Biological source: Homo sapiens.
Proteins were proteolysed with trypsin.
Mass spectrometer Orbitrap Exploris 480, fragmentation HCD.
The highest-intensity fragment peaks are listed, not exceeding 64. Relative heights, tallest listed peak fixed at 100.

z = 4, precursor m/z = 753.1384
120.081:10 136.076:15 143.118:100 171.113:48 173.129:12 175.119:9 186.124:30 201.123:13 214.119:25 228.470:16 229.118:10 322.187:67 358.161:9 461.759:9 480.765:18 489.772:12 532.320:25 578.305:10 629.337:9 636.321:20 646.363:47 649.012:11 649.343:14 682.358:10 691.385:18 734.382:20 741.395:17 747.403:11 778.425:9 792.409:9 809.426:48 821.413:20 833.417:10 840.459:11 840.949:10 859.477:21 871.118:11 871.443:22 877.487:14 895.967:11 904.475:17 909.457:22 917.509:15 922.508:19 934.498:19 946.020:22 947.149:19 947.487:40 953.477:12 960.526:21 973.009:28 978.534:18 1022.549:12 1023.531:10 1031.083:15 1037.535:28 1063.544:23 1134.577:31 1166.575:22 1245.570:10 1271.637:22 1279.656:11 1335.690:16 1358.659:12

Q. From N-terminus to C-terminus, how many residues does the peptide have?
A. The peptide is 26 residues long.

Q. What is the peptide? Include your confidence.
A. AVIDLNNRWFNGQPIHAELSPVTDFR [near certain]

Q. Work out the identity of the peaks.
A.
120.081 → imm F
143.118 → a_2
171.113 → b_2
175.119 → y_1
322.187 → y_2
636.321 → y_11²⁺
734.382 → y_6
741.395 → y_13²⁺
821.413 → y_7
833.417 → y_21³⁺
871.118 → y_22³⁺
909.457 → y_23³⁺
934.498 → y_8
947.149 → y_24³⁺
947.487 → y_24³⁺ isotope
1063.544 → y_9
1134.577 → y_10
1271.637 → y_11

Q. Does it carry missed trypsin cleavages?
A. n = 1; after R8.